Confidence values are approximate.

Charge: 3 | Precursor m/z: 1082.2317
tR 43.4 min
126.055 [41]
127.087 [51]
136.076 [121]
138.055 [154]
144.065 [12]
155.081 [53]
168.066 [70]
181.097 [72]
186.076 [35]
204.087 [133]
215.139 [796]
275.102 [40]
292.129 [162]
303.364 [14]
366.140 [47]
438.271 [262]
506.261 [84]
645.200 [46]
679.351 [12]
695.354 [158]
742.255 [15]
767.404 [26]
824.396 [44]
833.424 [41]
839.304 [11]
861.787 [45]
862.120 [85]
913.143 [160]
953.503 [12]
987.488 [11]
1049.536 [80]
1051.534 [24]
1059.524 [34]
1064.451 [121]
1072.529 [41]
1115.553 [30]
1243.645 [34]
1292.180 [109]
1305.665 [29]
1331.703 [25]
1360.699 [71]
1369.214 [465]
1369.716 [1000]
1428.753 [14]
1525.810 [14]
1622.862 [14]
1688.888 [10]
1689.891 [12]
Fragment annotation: 127.087 a2; 155.081 b2; 767.404 y8; 1049.536 y11; 1243.645 y26²⁺; 1292.180 y27²⁺; 1331.703 y14; 1360.699 y29-NH3²⁺; 1369.214 y29²⁺; 1369.716 y29²⁺ isotope; 1428.753 y15; 1525.810 y16
First choice: PGKPQGPPPQGGNKPQGPPPPGKPQGPPPQGGSK (90%)
Elemental formula: C144H226N44O42; Calculated monoisotopic mass: 3243.6901 Da; Mass error: -5.2 ppm; Intensity explained: 39%; Bond coverage: 9 of 33; Protein match: Basic salivary proline-rich protein 2 (PRB2, P02812); Protein's organism: Homo sapiens; Observed mass: 3243.673 Da; Order not shown by the fragments: P1-G2, K3-Q5, G6-P7, P9-P18, P21-K23, P24-G26, P27-K34

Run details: organism=Homo sapiens. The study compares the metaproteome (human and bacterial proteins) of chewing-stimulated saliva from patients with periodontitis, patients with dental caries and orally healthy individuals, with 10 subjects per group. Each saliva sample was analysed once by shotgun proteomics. Experimental condition: material: stimulated saliva; extract: LysC and trypsin digest; method: nano-LC C18 reversed phase, Q Exactive HF, top12 DDA HCD. The fragments were produced by HCD.